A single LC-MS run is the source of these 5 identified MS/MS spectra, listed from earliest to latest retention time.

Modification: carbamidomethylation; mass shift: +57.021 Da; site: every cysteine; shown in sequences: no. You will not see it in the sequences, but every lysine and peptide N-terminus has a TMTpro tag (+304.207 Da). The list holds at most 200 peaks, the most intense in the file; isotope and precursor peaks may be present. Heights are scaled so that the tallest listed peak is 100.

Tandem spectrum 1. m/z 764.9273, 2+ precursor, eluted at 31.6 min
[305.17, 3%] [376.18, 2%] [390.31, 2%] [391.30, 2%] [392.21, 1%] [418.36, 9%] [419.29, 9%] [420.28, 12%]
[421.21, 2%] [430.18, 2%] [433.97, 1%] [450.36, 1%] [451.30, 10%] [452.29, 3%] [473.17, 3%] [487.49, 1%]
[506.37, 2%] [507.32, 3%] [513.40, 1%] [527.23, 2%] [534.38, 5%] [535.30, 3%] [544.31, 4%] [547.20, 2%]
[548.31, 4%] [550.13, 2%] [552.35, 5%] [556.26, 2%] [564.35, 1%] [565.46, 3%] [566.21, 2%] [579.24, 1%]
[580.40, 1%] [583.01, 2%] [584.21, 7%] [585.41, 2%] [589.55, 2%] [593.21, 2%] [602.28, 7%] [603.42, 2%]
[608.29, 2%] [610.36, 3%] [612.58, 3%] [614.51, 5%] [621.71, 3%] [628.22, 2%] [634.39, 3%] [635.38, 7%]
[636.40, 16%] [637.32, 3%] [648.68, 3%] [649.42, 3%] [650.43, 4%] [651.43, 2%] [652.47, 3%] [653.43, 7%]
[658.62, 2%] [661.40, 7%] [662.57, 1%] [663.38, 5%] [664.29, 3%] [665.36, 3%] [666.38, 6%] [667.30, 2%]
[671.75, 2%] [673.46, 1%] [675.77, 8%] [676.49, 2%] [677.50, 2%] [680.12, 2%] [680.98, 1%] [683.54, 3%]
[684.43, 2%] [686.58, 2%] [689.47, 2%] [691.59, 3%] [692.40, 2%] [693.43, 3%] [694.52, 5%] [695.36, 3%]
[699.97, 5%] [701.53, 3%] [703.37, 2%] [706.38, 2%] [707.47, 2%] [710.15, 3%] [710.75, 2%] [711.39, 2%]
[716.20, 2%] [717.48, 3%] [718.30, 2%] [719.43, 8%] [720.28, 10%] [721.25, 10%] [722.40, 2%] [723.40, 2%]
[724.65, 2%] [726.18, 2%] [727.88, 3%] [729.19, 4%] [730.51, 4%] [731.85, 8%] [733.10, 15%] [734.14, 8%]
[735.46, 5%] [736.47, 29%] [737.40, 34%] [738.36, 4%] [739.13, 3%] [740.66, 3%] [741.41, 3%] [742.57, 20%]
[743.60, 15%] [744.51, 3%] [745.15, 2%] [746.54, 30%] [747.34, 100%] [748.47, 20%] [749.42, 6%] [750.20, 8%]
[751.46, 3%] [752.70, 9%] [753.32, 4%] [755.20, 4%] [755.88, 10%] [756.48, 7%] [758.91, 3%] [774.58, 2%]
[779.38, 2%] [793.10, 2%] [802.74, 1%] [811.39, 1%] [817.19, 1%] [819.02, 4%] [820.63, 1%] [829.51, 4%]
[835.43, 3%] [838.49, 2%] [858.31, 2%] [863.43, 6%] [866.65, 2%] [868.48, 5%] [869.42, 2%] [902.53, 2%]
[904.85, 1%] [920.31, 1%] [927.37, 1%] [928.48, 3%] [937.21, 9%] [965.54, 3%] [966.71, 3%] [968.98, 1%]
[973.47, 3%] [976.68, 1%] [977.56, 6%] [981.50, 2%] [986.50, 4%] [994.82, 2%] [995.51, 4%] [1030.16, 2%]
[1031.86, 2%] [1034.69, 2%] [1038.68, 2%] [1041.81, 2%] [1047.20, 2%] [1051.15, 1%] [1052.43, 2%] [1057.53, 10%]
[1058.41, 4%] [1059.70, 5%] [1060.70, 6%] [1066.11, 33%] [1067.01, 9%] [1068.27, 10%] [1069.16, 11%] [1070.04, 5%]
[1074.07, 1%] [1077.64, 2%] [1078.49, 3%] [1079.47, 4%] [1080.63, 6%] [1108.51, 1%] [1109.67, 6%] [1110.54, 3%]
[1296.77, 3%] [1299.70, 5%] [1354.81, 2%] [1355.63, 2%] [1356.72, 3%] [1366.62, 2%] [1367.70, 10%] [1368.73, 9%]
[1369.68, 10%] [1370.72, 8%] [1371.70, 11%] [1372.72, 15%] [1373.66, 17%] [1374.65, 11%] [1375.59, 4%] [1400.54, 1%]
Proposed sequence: DGAISDNTK
Estimated confidence: highly likely, 90%
Close rivals: -
PTMs: only the fixed ones
Bond coverage: 6 of 8
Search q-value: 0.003
Fragment assignments:
451.30 → y1
552.35 → y2
666.38 → y3
868.48 → y5
1109.67 → y8
420.28 → b1
548.31 → b3
661.40 → b4
863.43 → b6
977.56 → b7
1078.49 → b8
730.51 → b5-H2O
755.88 → parent-H2O(2+)
421.21 → b1 13C
452.29 → y1 13C
662.57 → b4 13C
667.30 → y3 13C
869.42 → y5 13C
1110.54 → y8 13C

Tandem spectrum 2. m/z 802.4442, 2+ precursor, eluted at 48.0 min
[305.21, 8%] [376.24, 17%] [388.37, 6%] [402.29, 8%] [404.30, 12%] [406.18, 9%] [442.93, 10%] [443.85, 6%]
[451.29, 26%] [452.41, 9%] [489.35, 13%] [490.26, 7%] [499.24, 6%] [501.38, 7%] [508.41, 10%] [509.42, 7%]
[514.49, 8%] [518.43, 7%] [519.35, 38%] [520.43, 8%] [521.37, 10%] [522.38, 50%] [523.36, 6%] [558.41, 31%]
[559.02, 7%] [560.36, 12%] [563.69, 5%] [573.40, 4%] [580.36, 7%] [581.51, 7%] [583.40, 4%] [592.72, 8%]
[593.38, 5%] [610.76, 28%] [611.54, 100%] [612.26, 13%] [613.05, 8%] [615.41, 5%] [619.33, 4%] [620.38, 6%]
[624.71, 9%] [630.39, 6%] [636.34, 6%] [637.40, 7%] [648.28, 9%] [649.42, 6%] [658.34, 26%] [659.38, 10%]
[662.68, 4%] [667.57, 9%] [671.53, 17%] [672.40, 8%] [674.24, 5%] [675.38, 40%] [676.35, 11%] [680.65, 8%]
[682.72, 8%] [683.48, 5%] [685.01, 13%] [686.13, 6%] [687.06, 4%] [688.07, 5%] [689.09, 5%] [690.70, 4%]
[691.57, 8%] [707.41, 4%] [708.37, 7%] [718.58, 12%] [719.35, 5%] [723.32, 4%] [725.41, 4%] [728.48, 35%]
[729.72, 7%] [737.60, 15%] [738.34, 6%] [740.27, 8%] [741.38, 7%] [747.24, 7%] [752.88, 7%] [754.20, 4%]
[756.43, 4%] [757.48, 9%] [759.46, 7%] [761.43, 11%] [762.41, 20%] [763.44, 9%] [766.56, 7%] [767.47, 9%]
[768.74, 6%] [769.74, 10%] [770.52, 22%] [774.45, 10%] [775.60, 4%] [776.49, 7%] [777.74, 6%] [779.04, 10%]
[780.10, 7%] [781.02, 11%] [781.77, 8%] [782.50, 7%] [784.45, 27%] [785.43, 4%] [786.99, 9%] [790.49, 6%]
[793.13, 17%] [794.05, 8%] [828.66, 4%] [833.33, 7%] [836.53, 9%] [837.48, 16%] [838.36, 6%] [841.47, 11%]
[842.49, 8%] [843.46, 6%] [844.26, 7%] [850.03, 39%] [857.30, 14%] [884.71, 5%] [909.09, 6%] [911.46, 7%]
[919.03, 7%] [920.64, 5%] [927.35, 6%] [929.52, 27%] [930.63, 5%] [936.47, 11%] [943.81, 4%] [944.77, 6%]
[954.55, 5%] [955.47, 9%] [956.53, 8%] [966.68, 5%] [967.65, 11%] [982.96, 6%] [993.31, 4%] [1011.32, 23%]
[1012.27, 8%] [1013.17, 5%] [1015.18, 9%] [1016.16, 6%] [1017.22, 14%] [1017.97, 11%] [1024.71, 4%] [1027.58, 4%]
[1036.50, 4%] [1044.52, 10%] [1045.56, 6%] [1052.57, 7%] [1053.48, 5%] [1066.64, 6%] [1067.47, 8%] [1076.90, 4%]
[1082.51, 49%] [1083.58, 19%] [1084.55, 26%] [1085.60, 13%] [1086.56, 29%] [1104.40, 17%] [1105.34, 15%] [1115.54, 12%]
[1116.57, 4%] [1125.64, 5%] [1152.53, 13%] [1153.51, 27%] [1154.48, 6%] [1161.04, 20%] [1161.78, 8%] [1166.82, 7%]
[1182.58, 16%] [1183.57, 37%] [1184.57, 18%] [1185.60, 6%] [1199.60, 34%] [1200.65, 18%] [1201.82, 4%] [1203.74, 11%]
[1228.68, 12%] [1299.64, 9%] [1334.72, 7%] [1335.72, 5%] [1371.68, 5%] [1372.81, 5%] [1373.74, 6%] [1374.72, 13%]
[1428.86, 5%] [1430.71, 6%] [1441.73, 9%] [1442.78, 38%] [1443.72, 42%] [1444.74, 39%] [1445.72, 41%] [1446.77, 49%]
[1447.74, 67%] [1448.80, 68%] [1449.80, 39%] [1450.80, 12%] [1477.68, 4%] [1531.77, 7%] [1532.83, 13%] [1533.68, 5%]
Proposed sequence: ALADEYDAK
Estimated confidence: highly likely, 90%
Close rivals: -
PTMs: only the fixed ones
Bond coverage: 7 of 8
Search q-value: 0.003
Fragment assignments:
451.29 → y1
522.38 → y2
637.40 → y3
929.52 → y5
1044.52 → y6
1115.54 → y7
558.41 → y7(2+)
1228.68 → y8
376.24 → b1
489.35 → b2
560.36 → b3
675.38 → b4
1082.51 → b7
1153.51 → b8
619.33 → y3-H2O
620.38 → y3-NH3
782.50 → y4-H2O
911.46 → y5-H2O
452.41 → y1 13C
523.36 → y2 13C
676.35 → b4 13C
930.63 → y5 13C
1045.56 → y6 13C
1083.58 → b7 13C
1116.57 → y7 13C
1154.48 → b8 13C

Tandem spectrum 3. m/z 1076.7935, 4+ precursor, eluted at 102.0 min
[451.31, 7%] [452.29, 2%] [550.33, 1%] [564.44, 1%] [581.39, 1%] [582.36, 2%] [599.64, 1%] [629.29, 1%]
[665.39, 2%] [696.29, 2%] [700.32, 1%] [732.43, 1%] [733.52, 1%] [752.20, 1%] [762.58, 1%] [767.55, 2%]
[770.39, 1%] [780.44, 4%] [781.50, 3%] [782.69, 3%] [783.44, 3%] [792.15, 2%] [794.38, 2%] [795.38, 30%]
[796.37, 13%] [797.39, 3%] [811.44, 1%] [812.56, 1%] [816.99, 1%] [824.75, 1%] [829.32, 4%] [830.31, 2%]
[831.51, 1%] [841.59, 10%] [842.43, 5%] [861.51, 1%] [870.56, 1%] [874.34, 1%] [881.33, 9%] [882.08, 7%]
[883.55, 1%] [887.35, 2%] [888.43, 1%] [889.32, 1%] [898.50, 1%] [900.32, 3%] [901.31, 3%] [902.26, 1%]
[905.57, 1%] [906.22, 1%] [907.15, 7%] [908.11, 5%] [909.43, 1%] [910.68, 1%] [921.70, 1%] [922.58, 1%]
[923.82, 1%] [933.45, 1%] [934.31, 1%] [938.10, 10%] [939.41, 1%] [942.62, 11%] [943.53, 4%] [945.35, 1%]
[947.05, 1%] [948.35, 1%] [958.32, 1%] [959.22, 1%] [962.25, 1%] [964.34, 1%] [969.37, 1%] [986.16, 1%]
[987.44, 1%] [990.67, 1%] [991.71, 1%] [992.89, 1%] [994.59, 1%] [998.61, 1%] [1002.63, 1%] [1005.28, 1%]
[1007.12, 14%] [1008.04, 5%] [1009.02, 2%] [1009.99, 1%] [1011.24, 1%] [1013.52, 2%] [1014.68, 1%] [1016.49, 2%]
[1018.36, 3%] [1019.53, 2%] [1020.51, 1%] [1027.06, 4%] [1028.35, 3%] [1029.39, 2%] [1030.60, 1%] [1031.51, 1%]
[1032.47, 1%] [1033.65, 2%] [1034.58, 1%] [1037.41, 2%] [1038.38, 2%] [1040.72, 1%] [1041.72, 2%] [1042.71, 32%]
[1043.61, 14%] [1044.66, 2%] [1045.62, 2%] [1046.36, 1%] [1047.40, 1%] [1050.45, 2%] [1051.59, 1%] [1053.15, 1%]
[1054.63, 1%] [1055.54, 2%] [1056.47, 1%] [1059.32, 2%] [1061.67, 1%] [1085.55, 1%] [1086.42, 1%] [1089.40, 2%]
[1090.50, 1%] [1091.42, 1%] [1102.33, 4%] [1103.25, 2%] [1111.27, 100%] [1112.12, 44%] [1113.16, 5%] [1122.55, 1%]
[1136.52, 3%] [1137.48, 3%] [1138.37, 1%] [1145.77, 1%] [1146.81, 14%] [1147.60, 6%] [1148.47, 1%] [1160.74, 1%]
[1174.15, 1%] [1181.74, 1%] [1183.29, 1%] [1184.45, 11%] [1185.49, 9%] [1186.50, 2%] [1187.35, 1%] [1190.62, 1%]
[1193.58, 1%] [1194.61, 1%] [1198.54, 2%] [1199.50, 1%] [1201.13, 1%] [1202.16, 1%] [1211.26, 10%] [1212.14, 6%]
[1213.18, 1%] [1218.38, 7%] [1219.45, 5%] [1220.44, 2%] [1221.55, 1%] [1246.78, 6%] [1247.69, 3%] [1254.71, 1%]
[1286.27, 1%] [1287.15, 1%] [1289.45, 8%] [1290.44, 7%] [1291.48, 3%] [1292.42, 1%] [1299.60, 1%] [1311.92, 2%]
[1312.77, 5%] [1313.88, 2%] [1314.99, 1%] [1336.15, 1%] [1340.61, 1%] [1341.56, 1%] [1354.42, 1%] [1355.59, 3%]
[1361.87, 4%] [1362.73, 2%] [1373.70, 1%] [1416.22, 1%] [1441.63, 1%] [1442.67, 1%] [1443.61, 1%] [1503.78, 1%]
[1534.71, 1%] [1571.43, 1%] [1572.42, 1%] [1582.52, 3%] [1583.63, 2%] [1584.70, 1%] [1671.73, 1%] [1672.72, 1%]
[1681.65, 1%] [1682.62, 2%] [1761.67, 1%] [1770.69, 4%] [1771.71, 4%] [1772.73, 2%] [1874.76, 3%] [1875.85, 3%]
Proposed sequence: NYNVPYEPDSVVMAEAPPGVETDLIDVGFTDDVK
Estimated confidence: almost certain, 99%
Close rivals: -
PTMs: only the fixed ones
Bond coverage: 12 of 33
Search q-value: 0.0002
Fragment assignments:
451.31 → y1
780.44 → y4
881.33 → y5
1028.35 → y6
1111.27 → y18(2+)
1146.81 → y19(2+)
1211.26 → y20(2+)
1246.78 → y21(2+)
1361.87 → y23(2+)
795.38 → b4
1055.54 → b6
1582.52 → b11
841.59 → b12(2+)
942.62 → b14(2+)
1007.12 → b15(2+)
1042.71 → b16(2+)
1184.45 → y8 or b7
452.29 → y1 13C
796.37 → b4 13C
1029.39 → y6 13C
1056.47 → b6 13C
1583.63 → b11 13C

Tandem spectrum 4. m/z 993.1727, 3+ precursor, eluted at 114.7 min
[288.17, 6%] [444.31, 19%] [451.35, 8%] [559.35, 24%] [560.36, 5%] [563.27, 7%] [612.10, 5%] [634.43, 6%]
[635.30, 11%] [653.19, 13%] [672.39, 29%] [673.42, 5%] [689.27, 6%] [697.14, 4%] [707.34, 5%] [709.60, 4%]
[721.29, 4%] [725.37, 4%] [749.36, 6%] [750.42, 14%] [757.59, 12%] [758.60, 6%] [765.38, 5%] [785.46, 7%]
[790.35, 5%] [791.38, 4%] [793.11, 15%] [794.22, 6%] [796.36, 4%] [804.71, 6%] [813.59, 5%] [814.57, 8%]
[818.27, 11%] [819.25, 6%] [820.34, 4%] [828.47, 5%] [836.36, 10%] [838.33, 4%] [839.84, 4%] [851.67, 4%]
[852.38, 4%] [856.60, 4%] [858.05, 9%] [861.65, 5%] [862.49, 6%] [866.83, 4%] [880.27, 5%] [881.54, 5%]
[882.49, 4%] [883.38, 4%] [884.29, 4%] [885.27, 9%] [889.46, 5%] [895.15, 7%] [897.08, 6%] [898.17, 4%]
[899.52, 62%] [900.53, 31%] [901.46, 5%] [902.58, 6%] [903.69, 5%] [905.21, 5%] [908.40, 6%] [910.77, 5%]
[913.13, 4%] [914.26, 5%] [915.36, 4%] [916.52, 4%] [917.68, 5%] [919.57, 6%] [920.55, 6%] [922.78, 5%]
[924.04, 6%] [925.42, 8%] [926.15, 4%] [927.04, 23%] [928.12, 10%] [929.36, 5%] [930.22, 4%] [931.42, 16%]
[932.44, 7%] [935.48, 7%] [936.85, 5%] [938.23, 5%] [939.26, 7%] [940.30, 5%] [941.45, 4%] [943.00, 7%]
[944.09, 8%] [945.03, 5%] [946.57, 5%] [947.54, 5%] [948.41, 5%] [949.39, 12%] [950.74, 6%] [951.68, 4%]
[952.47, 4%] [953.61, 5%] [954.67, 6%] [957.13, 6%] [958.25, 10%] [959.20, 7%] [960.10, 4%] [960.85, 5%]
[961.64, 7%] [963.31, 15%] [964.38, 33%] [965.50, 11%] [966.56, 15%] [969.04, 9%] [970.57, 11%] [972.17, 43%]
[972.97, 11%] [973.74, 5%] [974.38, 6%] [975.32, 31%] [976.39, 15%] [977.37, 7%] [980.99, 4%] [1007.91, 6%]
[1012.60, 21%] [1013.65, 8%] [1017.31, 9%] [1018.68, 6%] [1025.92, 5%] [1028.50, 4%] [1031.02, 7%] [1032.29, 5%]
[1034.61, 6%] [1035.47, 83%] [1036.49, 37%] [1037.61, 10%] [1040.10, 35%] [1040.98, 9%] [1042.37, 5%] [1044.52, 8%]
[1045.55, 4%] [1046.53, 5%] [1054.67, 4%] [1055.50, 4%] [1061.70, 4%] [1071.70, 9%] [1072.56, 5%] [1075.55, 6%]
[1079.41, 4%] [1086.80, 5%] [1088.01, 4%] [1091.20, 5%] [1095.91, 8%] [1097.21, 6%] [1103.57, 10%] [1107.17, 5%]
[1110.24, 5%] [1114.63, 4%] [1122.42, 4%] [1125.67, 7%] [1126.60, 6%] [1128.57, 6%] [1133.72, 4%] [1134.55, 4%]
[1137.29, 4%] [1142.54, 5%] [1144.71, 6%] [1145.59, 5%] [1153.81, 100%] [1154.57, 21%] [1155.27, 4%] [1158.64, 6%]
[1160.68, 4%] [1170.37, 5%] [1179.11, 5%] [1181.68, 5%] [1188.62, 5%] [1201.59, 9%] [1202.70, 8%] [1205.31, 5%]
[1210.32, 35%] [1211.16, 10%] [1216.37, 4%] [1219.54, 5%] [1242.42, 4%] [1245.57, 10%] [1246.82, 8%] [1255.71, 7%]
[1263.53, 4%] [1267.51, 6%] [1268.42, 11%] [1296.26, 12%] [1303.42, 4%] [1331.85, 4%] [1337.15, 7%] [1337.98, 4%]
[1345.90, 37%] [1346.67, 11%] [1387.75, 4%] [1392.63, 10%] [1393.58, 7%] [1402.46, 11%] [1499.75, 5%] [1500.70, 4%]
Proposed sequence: EEGSEQAPLM(ox)SEDELINIIDGVLR
Estimated confidence: almost certain, 99%
Close rivals: -
PTMs: oxidation on M10
Bond coverage: 17 of 23
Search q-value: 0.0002
Fragment assignments:
288.17 → y2
444.31 → y4
559.35 → y5
672.39 → y6
785.46 → y7
899.52 → y8
1012.60 → y9
1125.67 → y10
972.17 → y17(2+)
1071.70 → y19(2+)
563.27 → b2
707.34 → b4
836.36 → b5
964.38 → b6
1035.47 → b7
1245.57 → b9
1392.63 → b10
927.04 → b14(2+)
1040.10 → b16(2+)
1153.81 → b18(2+)
1210.32 → b19(2+)
1296.26 → b21(2+)
1345.90 → b22(2+)
1402.46 → b23(2+)
858.05 → y15-H2O(2+)
560.36 → y5 13C
673.42 → y6 13C
900.53 → y8 13C
965.50 → b6 13C
1013.65 → y9 13C
1036.49 → b7 13C
1126.60 → y10 13C
1393.58 → b10 13C

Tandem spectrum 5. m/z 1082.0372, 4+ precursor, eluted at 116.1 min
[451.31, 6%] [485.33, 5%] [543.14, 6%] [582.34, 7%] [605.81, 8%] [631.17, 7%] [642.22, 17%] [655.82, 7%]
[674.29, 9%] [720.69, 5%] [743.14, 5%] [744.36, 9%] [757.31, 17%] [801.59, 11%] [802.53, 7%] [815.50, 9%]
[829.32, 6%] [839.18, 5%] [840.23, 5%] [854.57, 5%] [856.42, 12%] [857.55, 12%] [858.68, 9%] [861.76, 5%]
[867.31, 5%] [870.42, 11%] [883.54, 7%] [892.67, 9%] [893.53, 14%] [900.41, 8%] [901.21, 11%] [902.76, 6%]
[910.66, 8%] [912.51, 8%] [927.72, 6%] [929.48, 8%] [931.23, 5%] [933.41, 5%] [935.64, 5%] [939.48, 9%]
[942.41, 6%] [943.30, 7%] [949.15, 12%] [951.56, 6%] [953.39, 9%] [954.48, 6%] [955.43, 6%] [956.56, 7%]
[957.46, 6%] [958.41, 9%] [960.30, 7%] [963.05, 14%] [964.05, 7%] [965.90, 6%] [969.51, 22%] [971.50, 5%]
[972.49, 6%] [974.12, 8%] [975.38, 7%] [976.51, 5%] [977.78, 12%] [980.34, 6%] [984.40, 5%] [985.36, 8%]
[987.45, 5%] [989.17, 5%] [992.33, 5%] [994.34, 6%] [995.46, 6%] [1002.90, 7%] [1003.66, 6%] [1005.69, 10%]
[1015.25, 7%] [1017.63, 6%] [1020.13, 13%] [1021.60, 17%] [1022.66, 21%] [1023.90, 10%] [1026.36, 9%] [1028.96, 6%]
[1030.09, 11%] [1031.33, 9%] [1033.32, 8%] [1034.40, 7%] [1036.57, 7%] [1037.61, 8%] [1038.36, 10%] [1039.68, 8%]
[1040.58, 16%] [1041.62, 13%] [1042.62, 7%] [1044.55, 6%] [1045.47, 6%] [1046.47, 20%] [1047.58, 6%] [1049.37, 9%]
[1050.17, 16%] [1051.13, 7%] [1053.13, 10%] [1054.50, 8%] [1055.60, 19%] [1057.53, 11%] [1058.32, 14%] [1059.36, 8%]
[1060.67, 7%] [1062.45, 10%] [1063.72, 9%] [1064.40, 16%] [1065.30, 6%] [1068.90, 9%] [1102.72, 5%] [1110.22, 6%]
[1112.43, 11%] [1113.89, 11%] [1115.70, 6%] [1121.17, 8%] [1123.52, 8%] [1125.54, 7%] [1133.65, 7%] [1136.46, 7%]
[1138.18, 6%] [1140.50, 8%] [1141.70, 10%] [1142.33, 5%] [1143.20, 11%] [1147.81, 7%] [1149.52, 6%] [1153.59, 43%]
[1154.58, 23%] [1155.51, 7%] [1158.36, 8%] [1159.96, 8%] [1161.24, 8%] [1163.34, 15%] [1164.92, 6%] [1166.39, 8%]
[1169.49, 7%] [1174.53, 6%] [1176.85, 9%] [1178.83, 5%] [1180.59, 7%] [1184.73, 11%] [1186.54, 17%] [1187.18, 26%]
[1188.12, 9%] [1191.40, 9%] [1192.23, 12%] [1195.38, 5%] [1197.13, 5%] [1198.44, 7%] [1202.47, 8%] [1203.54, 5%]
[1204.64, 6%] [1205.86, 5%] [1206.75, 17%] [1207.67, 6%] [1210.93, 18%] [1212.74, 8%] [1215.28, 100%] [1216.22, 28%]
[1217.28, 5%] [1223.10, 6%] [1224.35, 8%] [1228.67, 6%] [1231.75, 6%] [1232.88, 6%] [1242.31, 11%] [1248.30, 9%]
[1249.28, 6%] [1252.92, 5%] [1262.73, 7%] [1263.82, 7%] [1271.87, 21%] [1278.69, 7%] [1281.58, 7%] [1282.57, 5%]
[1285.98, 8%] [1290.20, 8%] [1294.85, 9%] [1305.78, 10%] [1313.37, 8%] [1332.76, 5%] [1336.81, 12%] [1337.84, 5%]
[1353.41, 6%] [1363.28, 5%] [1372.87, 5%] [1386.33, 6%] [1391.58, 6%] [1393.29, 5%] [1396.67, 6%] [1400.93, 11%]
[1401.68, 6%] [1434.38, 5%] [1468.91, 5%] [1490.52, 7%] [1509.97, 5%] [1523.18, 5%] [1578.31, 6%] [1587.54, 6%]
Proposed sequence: TGDDYIAIGADEEELGSQIEEAIYQEIRNTDMK
Estimated confidence: almost certain, 99%
Close rivals: -
PTMs: only the fixed ones
Bond coverage: 14 of 32
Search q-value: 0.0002
Fragment assignments:
451.31 → y1
912.51 → y5
801.59 → y10(2+)
1143.20 → y16(2+)
1215.28 → y18(2+)
1271.87 → y19(2+)
1400.93 → y21(2+)
856.42 → b5
969.51 → b6
1040.58 → b7
1153.59 → b8
1396.67 → b11
977.78 → b16(2+)
1141.70 → b19(2+)
1022.66 → y14(2+) or b7-H2O
1041.62 → b7 13C
1154.58 → b8 13C

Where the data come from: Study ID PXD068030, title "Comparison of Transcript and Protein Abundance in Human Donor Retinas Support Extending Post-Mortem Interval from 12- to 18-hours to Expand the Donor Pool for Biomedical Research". The sample material stems from Homo sapiens. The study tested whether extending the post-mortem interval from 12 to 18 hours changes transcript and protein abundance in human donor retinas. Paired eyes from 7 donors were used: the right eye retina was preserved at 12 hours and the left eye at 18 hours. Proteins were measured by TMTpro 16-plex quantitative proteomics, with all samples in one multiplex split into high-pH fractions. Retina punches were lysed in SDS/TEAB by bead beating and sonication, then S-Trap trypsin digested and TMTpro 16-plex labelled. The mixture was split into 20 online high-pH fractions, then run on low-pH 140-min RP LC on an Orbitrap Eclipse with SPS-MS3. Sample details: material: retina (macular punch inferior to fovea); mixed in multiplex: post-mortem interval 12 h and 18 h, 7 donors; fraction: high pH fraction 21% acetonitrile. Proteolysis was carried out with trypsin. MS/MS on Orbitrap Eclipse, fragmentation by CID. Fragment m/z values are accurate only to about 0.5.